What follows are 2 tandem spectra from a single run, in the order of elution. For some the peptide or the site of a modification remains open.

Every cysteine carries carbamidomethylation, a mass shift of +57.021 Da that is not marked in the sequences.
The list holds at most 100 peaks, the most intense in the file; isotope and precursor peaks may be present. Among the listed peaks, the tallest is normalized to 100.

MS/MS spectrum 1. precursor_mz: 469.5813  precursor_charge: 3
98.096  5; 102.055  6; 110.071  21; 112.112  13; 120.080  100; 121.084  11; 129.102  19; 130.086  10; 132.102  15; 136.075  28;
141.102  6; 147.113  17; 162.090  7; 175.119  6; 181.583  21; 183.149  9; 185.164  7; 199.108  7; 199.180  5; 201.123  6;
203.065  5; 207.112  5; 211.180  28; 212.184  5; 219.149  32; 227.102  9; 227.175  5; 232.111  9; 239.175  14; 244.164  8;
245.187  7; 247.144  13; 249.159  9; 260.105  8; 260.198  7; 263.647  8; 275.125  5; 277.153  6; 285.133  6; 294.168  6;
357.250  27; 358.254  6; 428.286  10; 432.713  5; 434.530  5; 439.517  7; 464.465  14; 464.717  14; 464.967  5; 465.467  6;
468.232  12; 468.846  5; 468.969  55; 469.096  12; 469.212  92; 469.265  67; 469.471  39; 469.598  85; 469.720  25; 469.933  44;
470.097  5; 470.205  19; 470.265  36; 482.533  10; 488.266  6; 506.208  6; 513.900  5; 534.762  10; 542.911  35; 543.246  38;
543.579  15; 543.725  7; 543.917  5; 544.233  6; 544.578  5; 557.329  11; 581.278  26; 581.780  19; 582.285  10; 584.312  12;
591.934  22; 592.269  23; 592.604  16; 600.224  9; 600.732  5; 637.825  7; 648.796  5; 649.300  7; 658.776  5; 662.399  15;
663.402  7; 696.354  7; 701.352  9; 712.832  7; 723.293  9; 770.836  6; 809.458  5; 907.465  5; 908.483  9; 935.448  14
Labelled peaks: no assignments
Shortlist: no confident match

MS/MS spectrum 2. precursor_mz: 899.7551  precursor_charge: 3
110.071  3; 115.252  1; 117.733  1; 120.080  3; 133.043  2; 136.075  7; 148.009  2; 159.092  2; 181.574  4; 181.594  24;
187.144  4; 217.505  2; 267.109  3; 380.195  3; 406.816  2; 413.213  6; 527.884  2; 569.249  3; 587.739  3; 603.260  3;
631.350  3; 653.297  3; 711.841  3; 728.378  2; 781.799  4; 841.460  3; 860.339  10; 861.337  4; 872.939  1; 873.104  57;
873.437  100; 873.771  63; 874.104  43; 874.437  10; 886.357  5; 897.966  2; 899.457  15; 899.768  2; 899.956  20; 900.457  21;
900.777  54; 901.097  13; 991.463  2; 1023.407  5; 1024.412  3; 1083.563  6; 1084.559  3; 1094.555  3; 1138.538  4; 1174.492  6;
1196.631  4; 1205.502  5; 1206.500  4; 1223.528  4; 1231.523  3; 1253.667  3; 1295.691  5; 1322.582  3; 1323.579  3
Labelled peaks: no assignments
Shortlist: no confident match

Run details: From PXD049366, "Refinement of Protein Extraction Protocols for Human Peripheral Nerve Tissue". Sampled organism(s): Homo sapiens. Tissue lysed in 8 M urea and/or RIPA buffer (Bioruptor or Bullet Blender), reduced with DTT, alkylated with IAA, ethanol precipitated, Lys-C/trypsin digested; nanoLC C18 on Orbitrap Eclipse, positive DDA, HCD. Sample details: material: sural nerve tissue, fresh frozen; extract: RIPA buffer, Bullet Blender. Proteolysis: trypsin. Fragmentation by HCD; spectra measured on Orbitrap Eclipse.